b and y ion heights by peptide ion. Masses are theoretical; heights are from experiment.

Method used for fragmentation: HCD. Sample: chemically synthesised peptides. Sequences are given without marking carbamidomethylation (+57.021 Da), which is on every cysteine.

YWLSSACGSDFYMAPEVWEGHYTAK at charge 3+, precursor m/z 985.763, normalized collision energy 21
350.1499	999	b2
463.2340	327	b3
482.2609	33	y4
496.2352	33	y8++
550.2660	134	b4
637.2980	45	b5
658.8171	364	y11++
676.3413	40	y6
694.3357	85	y12++
708.3351	101	b6
759.8559	60	y13++
805.3839	54	y7
841.3876	61	y14++
868.3658	52	b7
972.4352	80	y16++
991.4632	141	y8
1015.9513	100	y17++
1044.4620	330	y18++
1124.4773	558	y19++
1159.9958	346	y20++
1203.5120	472	y21++
1219.5742	36	y10
1247.0280	905	y22++
1274.5146	42	b11
1303.5699	776	y23++
1316.6270	309	y11
1387.6641	112	y12
1437.5780	42	b12
1639.6555	57	b14

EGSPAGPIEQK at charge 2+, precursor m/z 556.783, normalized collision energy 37
147.1128	148	y1
187.0713	184	b2
274.1034	65	b3
275.1714	234	y2
307.6790	41	y5++
336.1898	16	y6++
371.7083	4	y7++
404.2140	192	y3
420.2347	633	y8++
442.1932	6	b5
463.7507	20	y9++
499.2147	10	b6
517.2980	48	y4
614.3508	359	y5
671.3723	999	y6
742.4094	647	y7
839.4622	474	y8
926.4942	30	y9
983.5156	23	y10

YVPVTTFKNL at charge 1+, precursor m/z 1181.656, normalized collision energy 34
246.1448	162	y2
263.1390	871	b2
360.1918	462	b3
374.2398	999	y3
521.3082	513	y4
622.3559	206	y5
723.4036	483	y6
919.5247	939	y8

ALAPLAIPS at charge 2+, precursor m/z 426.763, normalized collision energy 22
106.0499	226	y1
185.1284	127	b2
203.1026	999	y2
256.1656	74	b3
316.1867	30	y3
353.2183	50	b4
466.3024	213	b5
537.3395	337	b6
597.3607	59	y6
650.4236	218	b7
668.3978	45	y7

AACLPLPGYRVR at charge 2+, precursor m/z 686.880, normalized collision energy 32
143.0815	50	b2
175.1190	289	y1
274.1874	49	y2
303.1122	999	b3
374.2166	172	y6++
416.1962	103	b4
430.2885	16	y3
479.2851	429	y8++
513.2490	90	b5
535.8271	182	y9++
615.8424	173	y10++
626.3331	66	b6
650.3733	20	y5
651.3610	87	y11++
747.4260	410	y6
860.5101	61	y7
957.5629	914	y8
1070.6470	61	y9
1198.6401	51	b11

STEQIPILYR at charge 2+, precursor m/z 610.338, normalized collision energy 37
175.1190	160	y1
189.0870	116	b2
318.1296	64	b3
331.2052	53	y5++
338.1823	66	y2
387.7473	2	y6++
446.1881	90	b4
451.2664	79	y3
559.2722	12	b5
564.3504	38	y4
661.4032	999	y5
774.4872	141	y6
902.5458	103	y7
1031.5884	73	y8
1132.6361	2	y9

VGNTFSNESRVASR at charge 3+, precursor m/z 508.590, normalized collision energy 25
157.0972	114	b2
175.1190	5	y1
262.1510	1	y2
271.1401	57	b3
294.6824	1	y5++
333.1881	4	y3
338.1985	51	y6++
372.1878	43	b4
402.7198	9	y7++
432.2565	6	y4
459.7412	40	y8++
503.2572	508	y9++
519.2562	10	b5
546.7571	1	b10++
576.7914	600	y10++
596.2913	2	b11++
627.3153	392	y11++
675.3259	51	b13++
675.3896	3	y6
684.3367	448	y12++
712.8475	999	y13++
849.3737	1	b8

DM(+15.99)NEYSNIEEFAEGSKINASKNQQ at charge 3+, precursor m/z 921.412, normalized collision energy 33
147.0764	283	y1
263.0696	999	b2
275.1350	130	y2
377.1125	468	b3
389.1779	176	y3
506.1552	589	b4
515.7856	25	y9++
517.2729	186	y4
559.3016	42	y10++
587.8124	72	y11++
604.3049	274	y5
652.3337	60	y12++
669.2184	55	b5
675.3420	174	y6
687.8522	122	y13++
761.3864	127	y14++
789.3849	311	y7
825.9077	135	y15++
890.4290	188	y16++
902.4690	176	y8
946.9711	81	y17++
1003.9926	79	y18++
1030.5640	86	y9
1047.5085	206	y19++
1117.5961	61	y10
1129.0402	116	y20++
1174.6174	200	y11
1303.6600	78	y12
1374.6971	100	y13

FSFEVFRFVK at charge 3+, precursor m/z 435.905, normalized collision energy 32
147.1128	510	y1
235.1077	684	b2
246.1812	82	y2
398.2474	194	y6++
462.7687	191	y7++
536.3029	402	y8++
549.3508	135	y4
579.8190	407	y9++
696.4191	643	y5
795.4875	817	y6
913.4567	196	b7
924.5302	999	y7

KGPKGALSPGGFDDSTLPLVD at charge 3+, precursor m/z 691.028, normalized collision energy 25
134.0448	42	y1
233.1132	238	y2
443.2500	337	y4
549.3087	33	b12++
664.3357	41	b14++
707.8517	21	b15++
739.4461	20	b8
758.3755	143	b16++
814.9175	999	b17++
863.4440	84	b18++
919.9860	951	b19++
969.5202	88	b20++

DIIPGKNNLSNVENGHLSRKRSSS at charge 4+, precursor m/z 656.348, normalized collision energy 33
106.0499	128	y1
193.0819	35	y2
229.1183	407	b2
342.2024	82	b3
557.8074	90	y10++
614.8289	79	y11++
634.9938	41	b18+++
679.3502	112	y12++
709.7053	53	y19+++
728.7125	45	y20+++
728.8844	68	y13++
761.0634	999	y21+++
785.9059	163	y14++
798.7581	92	y22+++
829.4219	274	y15++
885.9639	53	y16++
942.9854	59	y17++
1000.0068	114	y18++

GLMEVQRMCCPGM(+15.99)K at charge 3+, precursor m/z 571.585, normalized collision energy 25
147.1128	25	y1
171.1128	128	b2
302.1533	35	b3
407.7156	8	b7++
431.1959	27	b4
448.2224	57	y4
528.2163	69	y8++
530.2643	12	b5
592.2456	191	y9++
608.2531	12	y5
641.7798	432	y10++
706.3011	681	y11++
768.2838	12	y6
771.8214	999	y12++
899.3242	11	y7
945.4645	9	b8